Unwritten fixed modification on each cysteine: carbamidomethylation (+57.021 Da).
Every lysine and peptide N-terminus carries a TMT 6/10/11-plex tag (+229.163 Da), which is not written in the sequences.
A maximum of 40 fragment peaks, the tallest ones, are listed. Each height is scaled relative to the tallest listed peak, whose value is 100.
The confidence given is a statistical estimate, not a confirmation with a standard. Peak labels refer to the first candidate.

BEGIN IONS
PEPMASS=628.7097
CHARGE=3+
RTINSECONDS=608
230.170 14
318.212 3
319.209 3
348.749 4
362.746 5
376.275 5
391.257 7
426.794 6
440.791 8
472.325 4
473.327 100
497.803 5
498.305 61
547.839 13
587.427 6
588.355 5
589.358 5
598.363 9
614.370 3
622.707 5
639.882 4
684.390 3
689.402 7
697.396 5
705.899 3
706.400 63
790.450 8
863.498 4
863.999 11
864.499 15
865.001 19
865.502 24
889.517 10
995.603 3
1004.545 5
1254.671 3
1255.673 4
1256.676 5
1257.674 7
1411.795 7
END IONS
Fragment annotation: [(230.17, "intact tag"), (362.75, "b2 2+"), (376.28, "y1"), (391.26, "b3 2+"), (440.79, "b4 2+"), (473.33, "y2"), (498.31, "b5 2+"), (547.84, "b6 2+"), (587.43, "b1"), (588.36, "y3"), (589.36, "b7-H2O 2+"), (598.36, "b7 2+"), (622.71, "p-H2O 3+"), (639.88, "b8-H2O 2+"), (689.40, "y4"), (697.40, "b9-H2O 2+"), (706.40, "b9 2+"), (790.45, "y5"), (889.52, "y6"), (995.60, "b5"), (1004.55, "y7"), (1411.80, "b9")]
Possible peptides:
* KHGVDVTTDPK (prob. 0.99)
Mods: only the fixed ones
Formula: C75[13C]12H145N18[15N]3O24
Theoretical neutral mass: 1883.1085 Da
Mass error: -0.7 ppm
Matched intensity: 74%
Backbone bonds with an ion: 10 of 10
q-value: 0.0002
Source protein: Endoplasmic reticulum chaperone BiP (CTHT_0044200, G0S916)
Location: 283-293

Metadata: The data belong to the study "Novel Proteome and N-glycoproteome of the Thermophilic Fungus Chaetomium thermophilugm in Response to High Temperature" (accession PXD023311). The analysed material came from Thermochaetoides thermophila. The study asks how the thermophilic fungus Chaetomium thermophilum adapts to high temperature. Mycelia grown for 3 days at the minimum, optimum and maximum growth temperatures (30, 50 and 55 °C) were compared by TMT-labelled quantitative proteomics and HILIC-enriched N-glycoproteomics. The sample: strain: CGMCC 3.17990; material: mycelium; medium: CCM medium; time: 3 days growth; temperature: 30, 50 and 55 °C mixed in one TMT set; fraction: 3. Digestion protease: trypsin. The mass spectrometer used was Q Exactive Plus, with HCD as the fragmentation method.